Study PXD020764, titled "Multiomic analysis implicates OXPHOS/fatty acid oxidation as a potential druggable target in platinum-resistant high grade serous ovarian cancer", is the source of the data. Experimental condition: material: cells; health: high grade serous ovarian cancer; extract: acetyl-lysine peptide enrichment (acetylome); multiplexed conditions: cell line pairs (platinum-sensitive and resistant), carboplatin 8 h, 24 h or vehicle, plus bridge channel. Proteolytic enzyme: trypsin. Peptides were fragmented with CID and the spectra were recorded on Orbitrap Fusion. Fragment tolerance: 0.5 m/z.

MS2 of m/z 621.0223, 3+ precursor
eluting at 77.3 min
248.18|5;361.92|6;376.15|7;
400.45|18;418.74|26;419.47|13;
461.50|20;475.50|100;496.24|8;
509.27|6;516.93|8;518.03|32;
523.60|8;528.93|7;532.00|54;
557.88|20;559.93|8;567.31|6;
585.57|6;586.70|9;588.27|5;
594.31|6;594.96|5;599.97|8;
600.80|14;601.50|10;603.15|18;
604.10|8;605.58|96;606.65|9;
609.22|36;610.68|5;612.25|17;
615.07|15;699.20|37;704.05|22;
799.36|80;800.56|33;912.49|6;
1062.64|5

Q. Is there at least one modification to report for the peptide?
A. Yes. Mods: a TMT 6/10/11-plex tag on the N-terminus and acetylation on K10.

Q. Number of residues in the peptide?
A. 13 residues long.

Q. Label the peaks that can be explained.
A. 361.92 (b4²⁺), 400.45 (y6²⁺), 418.74 (b5²⁺), 475.50 (b6²⁺), 532.00 (b7²⁺), 588.27 (y4), 609.22 (b3), 615.07 (precursor-H2O³⁺), 799.36 (y6), 912.49 (y7), 1062.64 (b7)

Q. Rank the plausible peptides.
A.
  (tmt)-ELHINLIPNK(ac)QDR (99%)

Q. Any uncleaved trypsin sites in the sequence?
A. No missed sites.

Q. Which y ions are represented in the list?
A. y4, y6 and y7.

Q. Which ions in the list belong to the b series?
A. b3, b4, b5, b6 and b7.

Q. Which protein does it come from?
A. Heat shock protein HSP 90-alpha (HSP90AA1, P07900), residues 75 to 87.